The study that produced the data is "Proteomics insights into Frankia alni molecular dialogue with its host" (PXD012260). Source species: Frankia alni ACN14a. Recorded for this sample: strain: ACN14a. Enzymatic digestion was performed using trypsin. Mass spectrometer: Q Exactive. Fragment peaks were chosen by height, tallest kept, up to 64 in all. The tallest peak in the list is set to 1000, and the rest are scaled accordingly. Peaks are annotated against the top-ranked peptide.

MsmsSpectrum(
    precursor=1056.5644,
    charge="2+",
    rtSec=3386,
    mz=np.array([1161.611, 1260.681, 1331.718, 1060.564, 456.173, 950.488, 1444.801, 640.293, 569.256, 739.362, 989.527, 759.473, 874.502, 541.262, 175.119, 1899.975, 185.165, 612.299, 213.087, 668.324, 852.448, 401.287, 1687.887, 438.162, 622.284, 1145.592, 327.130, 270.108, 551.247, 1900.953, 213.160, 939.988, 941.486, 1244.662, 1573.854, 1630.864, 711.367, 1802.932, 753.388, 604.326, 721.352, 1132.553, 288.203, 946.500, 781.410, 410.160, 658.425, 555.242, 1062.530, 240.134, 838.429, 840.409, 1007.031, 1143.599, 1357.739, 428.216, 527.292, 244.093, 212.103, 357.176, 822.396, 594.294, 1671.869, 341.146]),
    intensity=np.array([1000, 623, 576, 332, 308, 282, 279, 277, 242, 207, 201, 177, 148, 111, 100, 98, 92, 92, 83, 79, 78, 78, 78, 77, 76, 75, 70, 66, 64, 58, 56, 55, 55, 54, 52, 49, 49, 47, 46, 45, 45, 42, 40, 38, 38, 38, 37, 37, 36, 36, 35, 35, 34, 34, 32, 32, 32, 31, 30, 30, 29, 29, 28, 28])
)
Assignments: [(175.119, "y1"), (288.203, "y2"), (401.287, "y3"), (658.425, "y6"), (759.473, "y7"), (874.502, "y8"), (989.527, "y9"), (1060.564, "y10"), (1161.611, "y11"), (1260.681, "y12"), (1331.718, "y13"), (1444.801, "y14"), (1573.854, "y15"), (1630.864, "y16"), (1687.887, "y17"), (1899.975, "y19"), (950.488, "y19^2+"), (1007.031, "y20^2+"), (213.160, "b2"), (668.324, "b7"), (781.410, "b8"), (852.448, "b9"), (1143.599, "y11-18"), (941.486, "y19-18^2+"), (185.165, "a2"), (213.087, "int(PD)"), (244.093, "int(GGE)"), (270.108, "int(PDG)"), (327.130, "int(PDGG)"), (357.176, "int(GGEL)"), (456.173, "int(PDGGE)"), (569.256, "int(PDGGEL)")]
ID: VLPDGGELAVTADDTSAVLLR
Conf.: 99%
Precursor mass error: +1.5 ppm
Backbone bonds with an ion: 17 of 20
Protein match: Myo-inositol 2-dehydrogenase (FRAAL3556, Q0RJW1)
Species: Frankia alni
Measured neutral mass: 2111.114 Da
Residues the ladder does not order: P3-D4, S16-V18
Looks chimeric with: NPEVDAQLVAQGVAEQLSSR/2 at m/z 1056.04, with b2 212.103, b3 341.146, b5 555.242, y9 946.500, y11 1145.592, y12 1244.662, y13 1357.739, y16 1671.869